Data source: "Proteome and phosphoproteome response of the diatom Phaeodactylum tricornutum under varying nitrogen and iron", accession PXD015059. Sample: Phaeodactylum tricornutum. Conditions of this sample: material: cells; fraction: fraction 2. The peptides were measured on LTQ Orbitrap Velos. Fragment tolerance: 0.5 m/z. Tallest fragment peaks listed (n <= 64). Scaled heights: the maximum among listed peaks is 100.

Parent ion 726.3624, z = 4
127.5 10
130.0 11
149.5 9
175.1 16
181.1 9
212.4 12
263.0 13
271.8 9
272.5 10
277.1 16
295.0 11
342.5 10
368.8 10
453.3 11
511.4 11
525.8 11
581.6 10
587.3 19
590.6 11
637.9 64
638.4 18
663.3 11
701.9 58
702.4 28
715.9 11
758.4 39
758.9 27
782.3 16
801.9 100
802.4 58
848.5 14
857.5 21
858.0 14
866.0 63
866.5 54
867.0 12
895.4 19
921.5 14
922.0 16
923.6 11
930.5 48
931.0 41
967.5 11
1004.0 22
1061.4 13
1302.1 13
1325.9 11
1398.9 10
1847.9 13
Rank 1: [iTRAQ8plex]-QRVLDY[Phospho]DLIQAALLADGPP[Oxidation]T[Phospho]PR (possible) or [iTRAQ8plex]-QRVLDY[Phospho]DLIQAALLADGP[Oxidation]PT[Phospho]PR (possible) or [iTRAQ8plex]-QRVLDY[Phospho]DLIQAALLADGPPT[Phospho]P[Oxidation]R (unlikely)
Fragment matches (best match):
127.5 10 n/a
130.0 11 n/a
149.5 9 n/a
175.1 16 y1
181.1 9 n/a
212.4 12 n/a
263.0 13 n/a
271.8 9 n/a
272.5 10 n/a
277.1 16 n/a
295.0 11 b2++
342.5 10 n/a
368.8 10 n/a
453.3 11 y3
511.4 11 n/a
525.8 11 n/a
581.6 10 n/a
587.3 19 n/a
590.6 11 n/a
637.9 64 y12++ or b7++
638.4 18 n/a
663.3 11 y5
701.9 58 n/a
702.4 28 n/a
715.9 11 n/a
758.4 39 y14++
758.9 27 n/a
782.3 16 n/a
801.9 100 n/a
802.4 58 n/a
848.5 14 n/a
857.5 21 n/a
858.0 14 n/a
866.0 63 n/a
866.5 54 n/a
867.0 12 n/a
895.4 19 n/a
921.5 14 y9-H3PO4
922.0 16 n/a
923.6 11 n/a
930.5 48 n/a
931.0 41 n/a
967.5 11 n/a
1004.0 22 n/a
1061.4 13 n/a
1302.1 13 n/a
1325.9 11 n/a
1398.9 10 n/a
1847.9 13 n/a